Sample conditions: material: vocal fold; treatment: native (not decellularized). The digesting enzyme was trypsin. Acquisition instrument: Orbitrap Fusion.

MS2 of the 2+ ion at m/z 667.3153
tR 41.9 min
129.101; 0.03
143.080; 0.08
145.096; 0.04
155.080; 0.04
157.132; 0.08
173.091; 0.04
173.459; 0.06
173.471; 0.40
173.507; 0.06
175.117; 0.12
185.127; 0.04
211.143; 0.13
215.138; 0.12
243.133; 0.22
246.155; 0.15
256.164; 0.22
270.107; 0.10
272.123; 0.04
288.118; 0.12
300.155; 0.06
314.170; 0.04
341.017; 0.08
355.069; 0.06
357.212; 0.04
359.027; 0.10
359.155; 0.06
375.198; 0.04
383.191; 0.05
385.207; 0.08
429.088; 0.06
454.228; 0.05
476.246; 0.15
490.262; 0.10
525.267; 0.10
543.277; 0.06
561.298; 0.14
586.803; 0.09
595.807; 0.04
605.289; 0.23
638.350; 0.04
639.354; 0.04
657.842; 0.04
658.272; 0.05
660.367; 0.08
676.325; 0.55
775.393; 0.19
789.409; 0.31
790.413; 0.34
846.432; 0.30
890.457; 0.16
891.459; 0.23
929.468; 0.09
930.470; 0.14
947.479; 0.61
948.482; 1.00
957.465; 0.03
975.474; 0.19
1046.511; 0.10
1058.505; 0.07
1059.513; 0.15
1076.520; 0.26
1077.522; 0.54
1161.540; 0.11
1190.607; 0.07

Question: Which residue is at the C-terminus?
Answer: Arginine, i.e. R.

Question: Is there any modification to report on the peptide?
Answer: Yes. Reportable: deamidation on N12.

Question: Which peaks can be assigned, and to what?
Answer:
ion	m/z
y1 +R	175.117
y4 +SLN[Deamidated]	490.262
y5 +A	561.298
y6 +V	660.367
y7 +D	775.393
y8 +A	846.432
y9 +E	975.474
y10 +A	1046.511
y11 +D	1161.540
b2 +AT	173.091
b3 +D	288.118
b4 +A	359.155
y9-H2O	957.465
b2-H2O	155.080
b3-H2O	270.107
a2	145.096

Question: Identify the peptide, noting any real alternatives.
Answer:
* ATDAEADVASLN[Deamidated]R, strong

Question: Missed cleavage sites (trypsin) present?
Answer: Missed cleavages: none.